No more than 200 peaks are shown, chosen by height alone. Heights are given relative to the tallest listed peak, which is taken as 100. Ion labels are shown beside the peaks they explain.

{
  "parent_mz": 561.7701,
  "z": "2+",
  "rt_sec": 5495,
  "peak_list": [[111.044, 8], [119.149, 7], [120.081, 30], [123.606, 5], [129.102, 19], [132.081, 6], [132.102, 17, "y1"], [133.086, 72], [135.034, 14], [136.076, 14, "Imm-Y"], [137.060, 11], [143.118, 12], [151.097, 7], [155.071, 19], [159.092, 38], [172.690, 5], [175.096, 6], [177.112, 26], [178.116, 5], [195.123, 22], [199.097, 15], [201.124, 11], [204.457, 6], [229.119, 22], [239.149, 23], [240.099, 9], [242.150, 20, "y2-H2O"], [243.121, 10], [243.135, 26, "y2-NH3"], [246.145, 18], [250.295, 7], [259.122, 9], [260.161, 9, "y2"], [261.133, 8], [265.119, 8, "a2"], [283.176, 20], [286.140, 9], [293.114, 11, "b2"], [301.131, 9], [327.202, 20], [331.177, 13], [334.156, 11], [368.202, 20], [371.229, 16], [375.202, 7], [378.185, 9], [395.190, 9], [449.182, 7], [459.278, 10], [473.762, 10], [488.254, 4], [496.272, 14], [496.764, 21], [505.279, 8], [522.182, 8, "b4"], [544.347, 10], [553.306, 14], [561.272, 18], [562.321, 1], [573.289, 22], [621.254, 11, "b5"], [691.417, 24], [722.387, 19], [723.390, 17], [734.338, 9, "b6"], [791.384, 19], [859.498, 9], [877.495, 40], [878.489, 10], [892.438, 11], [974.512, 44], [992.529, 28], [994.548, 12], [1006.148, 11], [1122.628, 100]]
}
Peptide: YENDVLEQL
Certainty: 90%
Mods: none; Order taken from the database: Y1-E2, N3-D4

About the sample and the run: Taxonomy: Homo sapiens. The sample: material: primary tumor tissue (colon); clinical group: colorectal adenocarcinoma; extract: HLA class I peptides (W6/32 immunoprecipitation). Peptides analyzed as is, no protease digest. Acquisition was done on Orbitrap Ascend.